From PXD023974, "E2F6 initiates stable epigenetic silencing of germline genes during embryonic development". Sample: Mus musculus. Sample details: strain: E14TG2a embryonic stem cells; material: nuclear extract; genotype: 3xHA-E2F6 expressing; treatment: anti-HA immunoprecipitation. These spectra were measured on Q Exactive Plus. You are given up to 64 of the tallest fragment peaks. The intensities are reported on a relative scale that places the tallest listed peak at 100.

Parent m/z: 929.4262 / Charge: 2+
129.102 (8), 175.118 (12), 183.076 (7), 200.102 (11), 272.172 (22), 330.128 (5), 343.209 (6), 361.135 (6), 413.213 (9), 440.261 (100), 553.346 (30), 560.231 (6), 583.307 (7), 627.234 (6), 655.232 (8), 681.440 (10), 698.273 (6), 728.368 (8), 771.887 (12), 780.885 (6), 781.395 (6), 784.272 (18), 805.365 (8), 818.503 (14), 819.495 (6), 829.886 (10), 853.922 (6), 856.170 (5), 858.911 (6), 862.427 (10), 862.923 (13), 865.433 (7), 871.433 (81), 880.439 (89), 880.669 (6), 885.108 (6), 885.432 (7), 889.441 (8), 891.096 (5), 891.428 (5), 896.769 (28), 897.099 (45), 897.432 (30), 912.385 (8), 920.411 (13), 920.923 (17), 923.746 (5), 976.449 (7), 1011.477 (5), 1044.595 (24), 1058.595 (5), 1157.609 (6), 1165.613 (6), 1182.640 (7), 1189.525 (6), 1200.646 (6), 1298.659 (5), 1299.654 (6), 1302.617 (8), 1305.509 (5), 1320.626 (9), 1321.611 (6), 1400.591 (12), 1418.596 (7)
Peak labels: y4 = 440.261 | p-H3PO4++ = 880.439 | y5 = 553.346 | y9 = 1044.595 | y2 = 272.172 | p-NH3++ = 920.923 | y7 = 818.503 | y1 = 175.118 | b13-H2O = 1400.591 | b2 = 200.102 | y15++ = 829.886 | y6 = 681.440 | b13-H3PO4 = 1320.626 | b2-NH3 = 183.076 | b13 = 1418.596 | y3 = 343.209 | b6 = 560.231 | y7 isotope = 819.495 | y15-H3PO4++ isotope = 781.395 | int. SGTD = 361.135 | y15-H3PO4++ = 780.885 | b13-H3PO4 isotope = 1321.611 | y11-H3PO4 = 1200.646 | b12 = 1305.509
Proposed peptide: AQSGTDSS[Phospho]PEHKIPAPR (60%); else AQSGTDS[Phospho]SPEHKIPAPR (35%)
The peaks do not settle the modification site.
Protein: Serine/arginine repetitive matrix protein 2 (Srrm2, Q8BTI8) | Neutral mass: 1856.838 Da